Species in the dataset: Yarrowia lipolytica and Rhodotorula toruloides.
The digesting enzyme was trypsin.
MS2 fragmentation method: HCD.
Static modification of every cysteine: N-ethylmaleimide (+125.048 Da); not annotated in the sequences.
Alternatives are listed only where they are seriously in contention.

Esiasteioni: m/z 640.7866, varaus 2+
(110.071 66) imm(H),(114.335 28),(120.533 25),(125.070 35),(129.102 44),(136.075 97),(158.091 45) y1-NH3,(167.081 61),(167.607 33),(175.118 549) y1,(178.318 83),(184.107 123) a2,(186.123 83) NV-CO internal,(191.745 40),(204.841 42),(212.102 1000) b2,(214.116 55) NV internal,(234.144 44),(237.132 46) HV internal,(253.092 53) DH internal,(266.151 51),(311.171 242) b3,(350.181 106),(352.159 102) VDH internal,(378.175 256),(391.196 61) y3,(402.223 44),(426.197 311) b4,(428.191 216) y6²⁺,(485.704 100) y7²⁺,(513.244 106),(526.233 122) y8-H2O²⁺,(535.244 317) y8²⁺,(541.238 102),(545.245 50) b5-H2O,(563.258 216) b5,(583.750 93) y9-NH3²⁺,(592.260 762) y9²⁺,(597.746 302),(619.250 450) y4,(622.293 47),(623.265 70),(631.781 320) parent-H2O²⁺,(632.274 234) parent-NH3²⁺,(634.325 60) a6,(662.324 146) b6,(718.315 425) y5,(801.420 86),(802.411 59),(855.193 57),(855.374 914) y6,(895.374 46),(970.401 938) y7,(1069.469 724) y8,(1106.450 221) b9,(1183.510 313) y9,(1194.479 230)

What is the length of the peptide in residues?
Number of residues: 10.

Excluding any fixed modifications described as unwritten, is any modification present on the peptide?
None to report.

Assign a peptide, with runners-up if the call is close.
PNVDHVCTDR 99%

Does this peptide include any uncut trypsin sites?
Zero missed sites.